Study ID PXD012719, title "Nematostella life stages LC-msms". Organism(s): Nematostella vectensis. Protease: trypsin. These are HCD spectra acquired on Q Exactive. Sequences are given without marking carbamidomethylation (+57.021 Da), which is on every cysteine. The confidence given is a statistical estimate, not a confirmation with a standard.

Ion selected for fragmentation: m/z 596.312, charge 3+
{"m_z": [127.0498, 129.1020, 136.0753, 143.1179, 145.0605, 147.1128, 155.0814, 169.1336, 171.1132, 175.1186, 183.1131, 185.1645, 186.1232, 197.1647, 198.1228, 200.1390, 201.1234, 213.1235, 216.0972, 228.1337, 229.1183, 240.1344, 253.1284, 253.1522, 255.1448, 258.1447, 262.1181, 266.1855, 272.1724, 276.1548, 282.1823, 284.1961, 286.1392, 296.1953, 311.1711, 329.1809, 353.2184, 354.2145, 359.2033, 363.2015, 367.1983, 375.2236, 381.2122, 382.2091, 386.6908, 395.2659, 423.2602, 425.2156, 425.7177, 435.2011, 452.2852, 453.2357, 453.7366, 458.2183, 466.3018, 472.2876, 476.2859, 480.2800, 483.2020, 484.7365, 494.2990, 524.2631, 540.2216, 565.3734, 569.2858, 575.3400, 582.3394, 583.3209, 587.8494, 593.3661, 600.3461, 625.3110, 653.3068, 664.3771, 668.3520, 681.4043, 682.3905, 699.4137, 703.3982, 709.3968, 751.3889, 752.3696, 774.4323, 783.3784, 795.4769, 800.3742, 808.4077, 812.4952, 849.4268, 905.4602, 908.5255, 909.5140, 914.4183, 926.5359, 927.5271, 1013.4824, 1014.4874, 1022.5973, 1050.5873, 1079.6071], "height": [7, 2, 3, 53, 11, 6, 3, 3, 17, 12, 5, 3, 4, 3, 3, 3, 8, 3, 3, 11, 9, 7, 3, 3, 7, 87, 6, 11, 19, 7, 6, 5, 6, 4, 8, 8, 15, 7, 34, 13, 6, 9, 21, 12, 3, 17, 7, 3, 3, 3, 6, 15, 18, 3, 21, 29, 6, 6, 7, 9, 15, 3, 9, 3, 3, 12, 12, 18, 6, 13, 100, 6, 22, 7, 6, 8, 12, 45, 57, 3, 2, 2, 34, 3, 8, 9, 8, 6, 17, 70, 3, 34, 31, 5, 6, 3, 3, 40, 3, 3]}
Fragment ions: y1-H2O at 129.10, y1 at 147.11, int. GAS at 216.10, int. VAG at 228.13, y2-H2O at 258.14, y2 at 276.15, int. GASL at 329.18, y3 at 375.22, b4 at 483.20, b5 at 540.22, y5 at 575.34, a6 at 625.31, b6 at 653.31, y7 at 703.40, y8 at 774.43, b7 at 800.37, b8 at 914.42, b9 at 1013.48, b9 13C at 1014.49
Proposed sequence: MDVHGIFNVAGASLVEK, 99%
Modifications: none | Calculated mass: 1785.9084 Da | Protein match: Uncharacterized protein (NEMVEDRAFT_v1g233881, A7RFJ9) | Protein positions: 482-498 | Taxon: Nematostella vectensis | Order not shown by the fragments: M1-H4, G11-A12, S13-L14